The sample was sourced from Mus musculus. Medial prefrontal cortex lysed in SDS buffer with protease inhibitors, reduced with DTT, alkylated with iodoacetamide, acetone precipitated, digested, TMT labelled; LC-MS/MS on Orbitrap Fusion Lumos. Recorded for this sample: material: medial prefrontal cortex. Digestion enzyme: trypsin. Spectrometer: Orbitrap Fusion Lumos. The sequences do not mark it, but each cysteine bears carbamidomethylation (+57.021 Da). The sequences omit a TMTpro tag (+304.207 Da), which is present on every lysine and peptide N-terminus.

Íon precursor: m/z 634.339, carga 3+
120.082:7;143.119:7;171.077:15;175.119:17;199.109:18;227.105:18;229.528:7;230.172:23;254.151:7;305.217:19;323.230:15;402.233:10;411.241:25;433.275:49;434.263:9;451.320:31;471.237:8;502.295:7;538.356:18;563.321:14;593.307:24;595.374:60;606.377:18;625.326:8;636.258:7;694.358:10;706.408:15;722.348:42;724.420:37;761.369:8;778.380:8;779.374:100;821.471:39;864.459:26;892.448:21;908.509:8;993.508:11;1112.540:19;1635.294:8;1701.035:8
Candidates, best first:
#1 QCEGITSPEGSK	very strong
Modifications: only the fixed ones
Backbone bonds with an ion: 11 of 11
Protein's organism: Mus musculus
Observed mass: 1899.995 Da
Order not shown by the fragments: none
Peak identities: 199.109 = internal PE-CO, 227.105 = internal PE, 305.217 = cleaved tag, 402.233 = y(5)-H2O++, 411.241 = y(5)++, 433.275 = b(1), 451.320 = y(1), 538.356 = y(2), 593.307 = b(2), 595.374 = y(3), 694.358 = a(3), 706.408 = y(4)-H2O, 722.348 = b(3), 724.420 = y(4), 761.369 = b(4)-H2O, 779.374 = b(4), 821.471 = y(5), 864.459 = a(5), 892.448 = b(5), 908.509 = y(6), 993.508 = b(6)